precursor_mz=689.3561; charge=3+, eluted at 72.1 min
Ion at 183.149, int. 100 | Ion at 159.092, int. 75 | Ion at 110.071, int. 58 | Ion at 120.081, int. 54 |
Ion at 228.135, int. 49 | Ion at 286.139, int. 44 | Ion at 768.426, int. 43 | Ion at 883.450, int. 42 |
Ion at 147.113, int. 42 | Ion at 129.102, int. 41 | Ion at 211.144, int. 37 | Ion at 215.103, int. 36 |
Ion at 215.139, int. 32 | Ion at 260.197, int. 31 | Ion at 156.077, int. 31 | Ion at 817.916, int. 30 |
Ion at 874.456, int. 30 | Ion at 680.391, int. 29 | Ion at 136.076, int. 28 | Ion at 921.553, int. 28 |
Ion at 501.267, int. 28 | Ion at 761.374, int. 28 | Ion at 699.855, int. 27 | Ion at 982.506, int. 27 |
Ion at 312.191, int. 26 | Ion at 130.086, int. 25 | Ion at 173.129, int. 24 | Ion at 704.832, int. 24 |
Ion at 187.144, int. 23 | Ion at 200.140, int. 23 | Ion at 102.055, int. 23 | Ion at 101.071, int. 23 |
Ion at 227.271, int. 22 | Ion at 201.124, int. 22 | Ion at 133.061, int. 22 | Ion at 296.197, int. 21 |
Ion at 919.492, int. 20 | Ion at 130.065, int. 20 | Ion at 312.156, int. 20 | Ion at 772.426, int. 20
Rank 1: LSLATPVDEAWDGPLSLN[Ammonia-loss]GK 35%
Observed mass: 2065.046 Da
Explained peaks: y1 147.113 | y5 501.267 | y8 768.426 | y9 883.450 | b2 201.124 | y1-H2O 129.102 | y1-NH3 130.086 | b3-H2O 296.197 | a2 173.129 | internal PVD 312.156 | immonium E 102.055 | immonium W 159.092

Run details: Cleavage enzyme: trypsin. MS/MS fragmentation: HCD.